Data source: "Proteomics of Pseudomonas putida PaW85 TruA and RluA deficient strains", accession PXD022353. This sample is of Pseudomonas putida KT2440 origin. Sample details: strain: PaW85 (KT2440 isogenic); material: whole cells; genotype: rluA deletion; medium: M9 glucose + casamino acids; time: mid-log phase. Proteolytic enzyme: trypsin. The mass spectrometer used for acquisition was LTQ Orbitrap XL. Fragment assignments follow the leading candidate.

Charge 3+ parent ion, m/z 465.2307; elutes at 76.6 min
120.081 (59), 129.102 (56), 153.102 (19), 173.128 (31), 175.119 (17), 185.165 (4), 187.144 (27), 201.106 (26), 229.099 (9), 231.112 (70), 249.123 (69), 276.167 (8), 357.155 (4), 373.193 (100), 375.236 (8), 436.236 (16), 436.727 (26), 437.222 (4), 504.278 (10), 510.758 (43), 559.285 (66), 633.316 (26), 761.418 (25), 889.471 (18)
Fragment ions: y1 = 175.12; y2 = 276.17; y3 = 375.24; y4 = 504.28; y5 = 633.32; y6 = 761.42; y7 = 889.47; y8 2+ = 510.76; y9 2+ = 559.29; y9 3+ = 373.19; y7-H2O 2+ = 436.24; y7-NH3 2+ = 436.73; a2 = 249.12; int. PM-CO = 201.11; int. PM = 229.10; F immonium = 120.08
Likeliest peptide: EFPMQKEEVTR
Probability correct: 99%
Modified residues: none | Chemical formula: C60H96N16O20S | Calculated monoisotopic mass: 1392.6708 Da | Error: -0.3 ppm | Bonds covered: 9 of 10 | Protein match: Transcription-repair-coupling factor (mfd, Q88KZ1) | Residues: 216-226 | Residues the ladder does not order: E1-F2